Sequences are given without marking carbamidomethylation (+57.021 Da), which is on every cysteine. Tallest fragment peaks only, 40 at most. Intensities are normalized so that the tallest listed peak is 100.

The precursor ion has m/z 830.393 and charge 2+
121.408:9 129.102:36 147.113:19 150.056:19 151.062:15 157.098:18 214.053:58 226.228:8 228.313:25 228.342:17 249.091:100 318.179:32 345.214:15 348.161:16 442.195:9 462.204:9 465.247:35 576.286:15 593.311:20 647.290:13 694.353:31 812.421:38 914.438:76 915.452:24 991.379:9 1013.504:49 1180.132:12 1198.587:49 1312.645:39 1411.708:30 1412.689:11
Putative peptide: TM[Oxidation]VNGQVGYTQFGNK, near certain
Modifications: oxidation on M2
Elemental formula: C71H110N20O24S
Share of listed intensity explained: 69%
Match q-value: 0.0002
Source protein: Porin (porB_1, A0AAX2J0H0)
Residues: 319-333
Organism: Kingella kingae
Observed mass: 1658.771 Da
Order not fixed by the main ion series: T1-M2, G5-Q6, G8-Y9, G13-N14
Peak identities:
- y_1-H2O, 129.10
- y_1, 147.11
- int. VG, 157.10
- b_2, 249.09
- y_3, 318.18
- b_3, 348.16
- b_4, 462.20
- y_4, 465.25
- y_5-NH3, 576.29
- y_5, 593.31
- b_6, 647.29
- y_6, 694.35
- y_8, 914.44
- y_9, 1013.50
- y_11, 1198.59
- y_12, 1312.65
- y_13, 1411.71

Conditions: The sample was taken from Kingella kingae PYKK081. Pili sheared from plate-grown bacteria, ultracentrifuged and ammonium sulfate precipitated; PreOmics iST in-solution LysC/trypsin digestion; nano UPLC on Orbitrap Exploris 480, data-dependent acquisition; MaxQuant search. Sample conditions: strain: KK03; genotype: wild type; material: purified type IV pili; medium: chocolate agar. Peptides were generated by digestion with trypsin. Note that the instrument was Orbitrap Exploris 480.